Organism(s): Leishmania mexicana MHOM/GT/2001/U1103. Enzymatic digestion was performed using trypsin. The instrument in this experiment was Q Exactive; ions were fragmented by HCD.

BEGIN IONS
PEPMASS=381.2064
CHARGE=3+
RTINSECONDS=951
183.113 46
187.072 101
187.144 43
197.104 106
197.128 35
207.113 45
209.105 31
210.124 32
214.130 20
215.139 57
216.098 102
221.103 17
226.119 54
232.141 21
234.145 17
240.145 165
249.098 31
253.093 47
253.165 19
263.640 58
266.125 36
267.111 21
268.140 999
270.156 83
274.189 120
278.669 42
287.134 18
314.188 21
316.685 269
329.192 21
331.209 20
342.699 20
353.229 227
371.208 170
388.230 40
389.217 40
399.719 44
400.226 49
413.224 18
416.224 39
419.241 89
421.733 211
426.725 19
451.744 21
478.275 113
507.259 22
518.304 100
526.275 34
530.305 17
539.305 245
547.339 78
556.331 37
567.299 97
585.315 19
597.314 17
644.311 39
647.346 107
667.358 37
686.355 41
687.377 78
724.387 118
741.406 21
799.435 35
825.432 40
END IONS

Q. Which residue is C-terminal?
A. Arginine [R].

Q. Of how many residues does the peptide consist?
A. 11 residues long.

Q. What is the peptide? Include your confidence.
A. GELTGGAPQRR (prob. 99%)

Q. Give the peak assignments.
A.
m/z 539.31: y4-NH3
m/z 421.73: y8 2+
m/z 371.21: y7 2+
m/z 724.39: y7-NH3
m/z 478.28: y9 2+
m/z 216.10: internal TGG
m/z 187.07: b2
m/z 270.16: y4-NH3 2+
m/z 226.12: internal GAP
m/z 278.67: y4 2+
m/z 825.43: y8-NH3
m/z 556.33: y4
m/z 667.36: y6-NH3
m/z 314.19: y5 2+
m/z 741.41: y7
m/z 342.70: y6 2+
m/z 287.13: internal TGGA
m/z 413.22: y8-NH3 2+

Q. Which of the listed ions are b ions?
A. b2.

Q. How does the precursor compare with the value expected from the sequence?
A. With a calculated m/z of 381.2073, the error comes to -2.3 ppm.

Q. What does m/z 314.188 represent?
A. That peak, m/z 314.188, is y5 2+: the last 5 residues (APQRR), charge 2+.

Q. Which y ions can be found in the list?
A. y4, y5, y6, y7, y8 and y9.